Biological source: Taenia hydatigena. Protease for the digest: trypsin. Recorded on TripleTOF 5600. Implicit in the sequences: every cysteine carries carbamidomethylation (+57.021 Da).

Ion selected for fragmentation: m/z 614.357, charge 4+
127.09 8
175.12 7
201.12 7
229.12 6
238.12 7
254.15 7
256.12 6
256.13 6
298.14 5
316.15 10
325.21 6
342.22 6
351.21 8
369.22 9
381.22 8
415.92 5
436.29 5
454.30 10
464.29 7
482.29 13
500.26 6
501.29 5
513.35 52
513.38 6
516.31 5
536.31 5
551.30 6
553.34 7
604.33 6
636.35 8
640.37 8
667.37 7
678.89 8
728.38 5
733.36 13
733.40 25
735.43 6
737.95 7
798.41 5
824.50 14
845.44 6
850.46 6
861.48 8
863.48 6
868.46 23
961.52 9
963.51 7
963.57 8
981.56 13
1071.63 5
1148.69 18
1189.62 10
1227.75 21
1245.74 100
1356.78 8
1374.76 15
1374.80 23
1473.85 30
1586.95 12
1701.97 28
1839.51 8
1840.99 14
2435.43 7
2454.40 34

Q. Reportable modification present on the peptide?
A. Modifications to report: none.

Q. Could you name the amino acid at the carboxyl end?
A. Arginine, R.

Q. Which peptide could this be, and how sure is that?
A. GPTLLASIDLVEPPARPVDKPLR
Confidence: 98%

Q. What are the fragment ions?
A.
127.09  a2
175.12  y1
238.12  b3-H2O
256.13  b3
316.15  internal SID
351.21  y9^3
369.22  b4
415.92  y11^3
454.30  a5
464.29  b5-H2O
482.29  b5
513.35  y4
553.34  b6
636.35  internal PARPVD
640.37  b7
678.89  y12-H2O^2
735.43  b8-H2O
824.50  y7
850.46  b9-H2O
868.46  b9
963.57  b10-H2O
981.56  b10
1148.69  y10
1227.75  y11-H2O
1245.74  y11
1356.78  y12-H2O
1374.80  y12
1473.85  y13
1586.95  y14
1701.97  y15

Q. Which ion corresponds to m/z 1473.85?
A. Peak m/z 1473.85 -> y13: the last 13 residues (VEPPARPVDKPLR), charge 1+.

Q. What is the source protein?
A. Elongation factor 1 alpha (ef1a, E4WL11), residues 147 to 169.

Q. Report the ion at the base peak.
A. m/z 1245.74 represents y11, namely the last 11 residues (PPARPVDKPLR), charge 1+.